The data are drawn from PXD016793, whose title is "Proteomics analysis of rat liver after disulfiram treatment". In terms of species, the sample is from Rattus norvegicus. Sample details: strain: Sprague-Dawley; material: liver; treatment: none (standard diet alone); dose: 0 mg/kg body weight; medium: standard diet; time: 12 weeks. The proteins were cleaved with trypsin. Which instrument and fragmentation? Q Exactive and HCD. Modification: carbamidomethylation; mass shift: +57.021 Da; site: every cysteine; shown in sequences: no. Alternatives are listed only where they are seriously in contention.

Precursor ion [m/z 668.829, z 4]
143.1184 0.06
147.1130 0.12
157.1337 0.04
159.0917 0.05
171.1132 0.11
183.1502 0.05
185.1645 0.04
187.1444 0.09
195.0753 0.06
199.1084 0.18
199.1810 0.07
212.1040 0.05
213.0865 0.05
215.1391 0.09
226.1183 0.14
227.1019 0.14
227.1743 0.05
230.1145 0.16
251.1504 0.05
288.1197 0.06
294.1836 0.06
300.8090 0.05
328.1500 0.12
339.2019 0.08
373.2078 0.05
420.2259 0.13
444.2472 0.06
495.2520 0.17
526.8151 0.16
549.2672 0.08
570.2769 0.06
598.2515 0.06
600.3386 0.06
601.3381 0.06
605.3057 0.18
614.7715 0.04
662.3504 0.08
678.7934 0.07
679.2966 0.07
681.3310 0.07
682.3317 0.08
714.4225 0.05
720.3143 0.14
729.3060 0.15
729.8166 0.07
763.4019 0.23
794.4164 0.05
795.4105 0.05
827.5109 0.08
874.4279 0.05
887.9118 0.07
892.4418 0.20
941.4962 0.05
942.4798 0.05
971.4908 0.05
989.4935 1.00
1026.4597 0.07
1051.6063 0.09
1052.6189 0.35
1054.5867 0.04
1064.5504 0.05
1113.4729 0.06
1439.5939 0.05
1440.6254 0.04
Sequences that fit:
#1 FPHLHSCFSGGETLLPETLESWK - high
Formula: C122H178N30O36S; Calculated monoisotopic mass: 2671.2741 Da; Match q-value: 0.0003; Observed mass: 2671.287 Da
What each peak is:
143.1184 0.06 [none]
147.1130 0.12 [y1]
157.1337 0.04 [none]
159.0917 0.05 [imm W]
171.1132 0.11 [none]
183.1502 0.05 [none]
185.1645 0.04 [none]
187.1444 0.09 [int. TL-CO]
195.0753 0.06 [none]
199.1084 0.18 [int. PE-CO]
199.1810 0.07 [int. LL-CO]
212.1040 0.05 [none]
213.0865 0.05 [none]
215.1391 0.09 [int. TL]
226.1183 0.14 [none]
227.1019 0.14 [int. PE]
227.1743 0.05 [int. LL]
230.1145 0.16 [none]
251.1504 0.05 [int. HL]
288.1197 0.06 [int. GET]
294.1836 0.06 [none]
300.8090 0.05 [none]
328.1500 0.12 [int. PET]
339.2019 0.08 [none]
373.2078 0.05 [none]
420.2259 0.13 [y3]
444.2472 0.06 [none]
495.2520 0.17 [y8 2+]
526.8151 0.16 [none]
549.2672 0.08 [y4]
570.2769 0.06 [int. PETLE]
598.2515 0.06 [none]
600.3386 0.06 [none]
601.3381 0.06 [none]
605.3057 0.18 [none]
614.7715 0.04 [none]
662.3504 0.08 [y5]
678.7934 0.07 [b12 2+]
679.2966 0.07 [b12 2+ isotope]
681.3310 0.07 [none]
682.3317 0.08 [none]
714.4225 0.05 [none]
720.3143 0.14 [b13-H2O 2+]
729.3060 0.15 [none]
729.8166 0.07 [none]
763.4019 0.23 [y6]
794.4164 0.05 [none]
795.4105 0.05 [none]
827.5109 0.08 [none]
874.4279 0.05 [y7-H2O]
887.9118 0.07 [none]
892.4418 0.20 [y7]
941.4962 0.05 [none]
942.4798 0.05 [none]
971.4908 0.05 [y8-H2O]
989.4935 1.00 [y8]
1026.4597 0.07 [b8]
1051.6063 0.09 [none]
1052.6189 0.35 [none]
1054.5867 0.04 [none]
1064.5504 0.05 [none]
1113.4729 0.06 [none]
1439.5939 0.05 [none]
1440.6254 0.04 [none]